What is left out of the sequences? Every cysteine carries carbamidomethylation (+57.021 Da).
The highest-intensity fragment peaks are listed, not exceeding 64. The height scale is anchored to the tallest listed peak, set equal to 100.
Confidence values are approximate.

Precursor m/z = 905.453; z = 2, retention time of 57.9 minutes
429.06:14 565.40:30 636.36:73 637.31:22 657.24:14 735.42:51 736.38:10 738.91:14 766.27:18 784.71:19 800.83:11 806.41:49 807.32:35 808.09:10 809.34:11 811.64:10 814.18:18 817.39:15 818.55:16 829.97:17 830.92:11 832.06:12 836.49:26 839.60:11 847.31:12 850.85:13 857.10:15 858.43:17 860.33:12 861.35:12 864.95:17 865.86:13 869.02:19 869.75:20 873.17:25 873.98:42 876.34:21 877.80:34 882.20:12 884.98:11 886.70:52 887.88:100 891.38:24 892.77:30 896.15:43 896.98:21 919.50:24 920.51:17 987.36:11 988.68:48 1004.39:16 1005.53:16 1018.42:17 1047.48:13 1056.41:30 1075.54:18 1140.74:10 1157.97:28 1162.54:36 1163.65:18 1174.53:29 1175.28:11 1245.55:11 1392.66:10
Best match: LEEM(+31.99)INELAVAM(+15.99)TAVK
Match confidence: strong, 85%
Other possibilities: none found
Modifications: dioxidation on M4 and oxidation on M12
Formula: C76H132N18O28S2
Intensity explained: 35%
Protein: Transmembrane emp24 domain-containing protein 2 (TMED2, Q15363)
Location: 130-145
Taxon: Homo sapiens
Observed mass: 1808.891 Da
Order taken from the database: L1-I5, N6-E7, T13-K16
Interpreted peaks: 565.40 y5; 636.36 y6; 637.31 y6 iso1; 735.42 y7; 736.38 y7 iso1; 806.41 y8; 891.38 b7; 896.15 precursor-H2O++; 919.50 y9; 920.51 y9 iso1; 987.36 b8-NH3; 1004.39 b8; 1047.48 a9; 1075.54 b9; 1162.54 y11; 1163.65 y11 iso1; 1174.53 b10; 1245.55 b11; 1392.66 b12

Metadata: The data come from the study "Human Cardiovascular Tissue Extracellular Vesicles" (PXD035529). Sample conditions: organism: Homo sapiens; material: aortic valve tissue extracellular vesicles. The digest was prepared with trypsin. Mass spectrometer Orbitrap Fusion Lumos, fragmentation CID. Fragment tolerance: 0.5 m/z.